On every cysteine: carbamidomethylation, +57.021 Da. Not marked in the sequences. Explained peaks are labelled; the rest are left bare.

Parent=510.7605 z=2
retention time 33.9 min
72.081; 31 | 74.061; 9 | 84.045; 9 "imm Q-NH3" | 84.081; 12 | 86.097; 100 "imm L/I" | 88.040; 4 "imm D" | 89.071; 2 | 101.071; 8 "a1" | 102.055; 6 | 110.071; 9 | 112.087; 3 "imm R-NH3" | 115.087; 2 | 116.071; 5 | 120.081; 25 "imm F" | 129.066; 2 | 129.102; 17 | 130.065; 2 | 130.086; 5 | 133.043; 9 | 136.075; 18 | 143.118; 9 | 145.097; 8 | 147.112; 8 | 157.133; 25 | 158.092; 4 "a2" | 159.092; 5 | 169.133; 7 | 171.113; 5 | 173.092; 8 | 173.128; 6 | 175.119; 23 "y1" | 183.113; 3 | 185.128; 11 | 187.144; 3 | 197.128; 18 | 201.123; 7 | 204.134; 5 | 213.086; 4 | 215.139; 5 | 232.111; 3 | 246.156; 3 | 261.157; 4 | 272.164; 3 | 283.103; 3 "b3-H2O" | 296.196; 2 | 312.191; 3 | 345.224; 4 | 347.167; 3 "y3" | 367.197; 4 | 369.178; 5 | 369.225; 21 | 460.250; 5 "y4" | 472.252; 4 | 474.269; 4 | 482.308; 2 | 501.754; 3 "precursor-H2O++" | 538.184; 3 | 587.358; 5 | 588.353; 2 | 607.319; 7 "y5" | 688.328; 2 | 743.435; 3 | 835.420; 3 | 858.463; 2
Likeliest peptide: QGDIFLGDR - 99%
Modified residues: none
Molecular formula: C44H69N13O15
Calculated mass: 1019.5036 Da
Intensity explained: 36%
Source protein: Lysine-specific demethylase 2A (KDM2A, Q9Y2K7)
Protein positions: 253-261
Species: Homo sapiens
Precursor neutral mass: 1019.506 Da
Stretches of unproven order: Q1-I4, G7-D8

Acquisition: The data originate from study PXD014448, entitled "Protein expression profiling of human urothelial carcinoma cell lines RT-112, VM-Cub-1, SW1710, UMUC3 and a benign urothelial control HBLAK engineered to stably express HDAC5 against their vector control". The sample was taken from Homo sapiens. Sample conditions: strain: VM-CUB-1; material: cultured cells; genotype: empty vector control; health: urothelial carcinoma; medium: DMEM GlutaMAX with 10% fetal calf serum. Protein digestion was performed with trypsin. Instrument: Q Exactive; fragmentation: HCD.